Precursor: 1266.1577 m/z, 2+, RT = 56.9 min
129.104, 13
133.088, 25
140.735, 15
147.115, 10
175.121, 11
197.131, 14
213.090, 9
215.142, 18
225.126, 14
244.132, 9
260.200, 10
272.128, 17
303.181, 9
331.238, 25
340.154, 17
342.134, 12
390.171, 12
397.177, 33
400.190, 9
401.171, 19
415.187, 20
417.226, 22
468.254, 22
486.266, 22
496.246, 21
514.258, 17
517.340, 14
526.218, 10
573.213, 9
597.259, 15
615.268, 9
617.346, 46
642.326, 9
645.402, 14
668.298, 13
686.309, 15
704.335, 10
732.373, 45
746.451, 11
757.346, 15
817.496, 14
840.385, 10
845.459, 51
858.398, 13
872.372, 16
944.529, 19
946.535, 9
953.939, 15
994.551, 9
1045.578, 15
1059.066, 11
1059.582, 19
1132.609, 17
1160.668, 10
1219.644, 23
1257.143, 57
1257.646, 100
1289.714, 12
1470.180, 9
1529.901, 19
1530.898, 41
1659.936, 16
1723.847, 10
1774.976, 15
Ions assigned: y1 = 147.115; y2 = 260.200; y3 = 331.238; y5 = 517.340; y7 = 645.402; y8 = 746.451; y9 = 817.496; y10 = 946.535; y12 = 1160.668; y13 = 1289.714; y15 = 1530.898; y16 = 1659.936; y17 = 1774.976; y20 2+ = 994.551; y21 2+ = 1059.066; b4 = 415.187; b6 = 615.268; b7 = 686.309; b8 = 757.346; b9 = 872.372; y1-H2O = 129.104; b4-H2O = 397.177; b5-H2O = 526.218; b6-H2O = 597.259; b7-H2O = 668.298; p-H2O 2+ = 1257.143; p-NH3 2+ = 1257.646; internal-TL-H2O = 197.131; internal-TL = 215.142; internal-EAA = 272.128
ID: EGLDEAAAN(deam)ELKETLEATGASVALK (almost certain)
Theoretical neutral mass: 2530.2650 Da
Matched intensity: 49%
Backbone bonds with an ion: 17 of 24
Protein match: Large ribosomal subunit protein bL12 (rplL, A0A9Q3SVM8)
Taxon: Leuconostoc gasicomitatum

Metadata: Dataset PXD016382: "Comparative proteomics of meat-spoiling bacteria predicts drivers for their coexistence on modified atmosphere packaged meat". Experimental condition: material: bacterial cells; medium: meat simulation medium; time: exponential growth phase. Protein cleavage by trypsin. Spectra were acquired by HCD fragmentation; the instrument was Q Exactive HF-X.